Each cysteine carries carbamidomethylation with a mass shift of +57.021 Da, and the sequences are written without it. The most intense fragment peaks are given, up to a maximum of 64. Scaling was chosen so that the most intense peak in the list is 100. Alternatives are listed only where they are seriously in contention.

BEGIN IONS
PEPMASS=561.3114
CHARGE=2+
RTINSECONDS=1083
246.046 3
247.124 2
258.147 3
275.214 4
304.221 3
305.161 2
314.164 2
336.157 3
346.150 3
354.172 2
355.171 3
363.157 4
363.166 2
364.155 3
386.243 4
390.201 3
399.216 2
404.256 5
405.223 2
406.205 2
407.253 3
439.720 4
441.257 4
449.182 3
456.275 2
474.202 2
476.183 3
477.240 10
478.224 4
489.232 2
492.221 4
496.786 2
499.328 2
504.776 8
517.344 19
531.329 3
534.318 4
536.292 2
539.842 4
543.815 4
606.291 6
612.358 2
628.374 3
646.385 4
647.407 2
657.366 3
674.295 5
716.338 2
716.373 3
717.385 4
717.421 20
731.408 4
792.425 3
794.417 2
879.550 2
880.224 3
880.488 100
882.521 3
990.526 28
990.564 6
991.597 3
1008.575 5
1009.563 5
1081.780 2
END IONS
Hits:
  IQYAEIEKK - 0.99
Modifications: none
Error: -4.1 ppm
Explained intensity: 59%
Bonds covered: 7 of 8
Observed mass: 1120.608 Da
Fragment annotation:
mz,ion
258.147,internal EK
275.214,y2
364.155,internal YAE
386.243,y3-H2O
404.256,y3
405.223,b3
477.240,internal YAEI
499.328,y4-H2O
504.776,y8^2
517.344,y4
628.374,y5-H2O
646.385,y5
717.421,y6
880.488,y7
990.526,y8-H2O

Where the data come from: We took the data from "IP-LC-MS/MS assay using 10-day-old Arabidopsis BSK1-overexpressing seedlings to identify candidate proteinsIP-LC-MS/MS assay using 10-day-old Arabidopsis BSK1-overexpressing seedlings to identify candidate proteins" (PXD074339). The sample derives from Arabidopsis thaliana. Proteolysis: trypsin. Instrument used: timsTOF Pro. Fragmentation used: CID.